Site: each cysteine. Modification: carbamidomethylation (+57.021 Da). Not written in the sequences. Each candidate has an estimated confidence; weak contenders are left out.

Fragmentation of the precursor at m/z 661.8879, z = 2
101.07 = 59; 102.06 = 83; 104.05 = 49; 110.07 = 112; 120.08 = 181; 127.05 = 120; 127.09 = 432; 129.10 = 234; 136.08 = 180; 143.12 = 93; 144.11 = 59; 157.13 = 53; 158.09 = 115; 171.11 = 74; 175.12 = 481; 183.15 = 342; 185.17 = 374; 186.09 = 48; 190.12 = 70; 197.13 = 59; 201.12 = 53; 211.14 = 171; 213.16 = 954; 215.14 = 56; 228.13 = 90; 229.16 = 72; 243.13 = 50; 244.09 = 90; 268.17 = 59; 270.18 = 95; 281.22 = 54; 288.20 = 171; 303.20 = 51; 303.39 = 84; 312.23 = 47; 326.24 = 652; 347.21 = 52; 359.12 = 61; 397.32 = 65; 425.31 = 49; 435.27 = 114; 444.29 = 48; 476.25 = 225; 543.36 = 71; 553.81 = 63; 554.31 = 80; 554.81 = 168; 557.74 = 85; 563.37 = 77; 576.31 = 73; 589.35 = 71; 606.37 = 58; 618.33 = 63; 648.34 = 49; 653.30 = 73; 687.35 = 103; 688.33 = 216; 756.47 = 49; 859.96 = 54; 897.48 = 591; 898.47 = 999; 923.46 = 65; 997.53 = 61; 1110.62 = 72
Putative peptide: IVLVPIPN(deam)ETAR
Estimated probability: 98%
PTMs: deamidation on N8; Theoretical neutral mass: 1321.7606 Da; Stretches of unproven order: I1-V2, P5-I6, P7-N8, T10-A11
Peak identities: [(898.47, "y8+"), (213.16, "b2+"), (326.24, "b3+"), (175.12, "y1+"), (185.17, "a2+"), (183.15, "PI-CO internal"), (476.25, "y4+"), (688.33, "y6+"), (211.14, "PI internal"), (158.09, "y1-NH3+"), (102.06, "Imm-E"), (1110.62, "y10+"), (397.32, "a4+"), (997.53, "y9+"), (197.13, "VP internal"), (347.21, "y3+"), (425.31, "b4+"), (312.23, "VLV internal")]

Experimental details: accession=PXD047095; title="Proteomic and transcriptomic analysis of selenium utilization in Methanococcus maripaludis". This one is from Methanococcus maripaludis. Experimental condition: strain: JJ (DSM 2067); genome: CP026606; material: cells; medium: McSe medium. Digested with trypsin. Run on Q Exactive, fragmented with HCD.